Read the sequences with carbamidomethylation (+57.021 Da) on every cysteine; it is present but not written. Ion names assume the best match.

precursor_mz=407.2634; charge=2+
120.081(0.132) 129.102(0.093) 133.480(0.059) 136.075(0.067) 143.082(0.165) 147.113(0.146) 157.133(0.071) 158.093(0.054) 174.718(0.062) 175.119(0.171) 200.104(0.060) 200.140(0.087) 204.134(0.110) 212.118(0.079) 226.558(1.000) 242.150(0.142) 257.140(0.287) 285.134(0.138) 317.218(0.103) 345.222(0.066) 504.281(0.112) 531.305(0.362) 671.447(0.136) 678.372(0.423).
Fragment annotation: 129.102 -> y1-H2O, 143.082 -> b2, 147.113 -> y1, 200.104 -> b3, 204.134 -> y2, 317.218 -> y3, 671.447 -> y7
Sequence: AAGAILLGK [likely]; alternatively AAGALLLGK [unlikely]; alternatively AAGAIILGK [unlikely]
The I/L forms fit the peaks equally well.
Measured neutral mass: 812.512 Da

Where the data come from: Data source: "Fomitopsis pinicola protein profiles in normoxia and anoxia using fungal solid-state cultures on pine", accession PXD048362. Organism(s): Fomitopsis pinicola. Proteins were subjected to digestion with trypsin. Run on Orbitrap Exploris 480.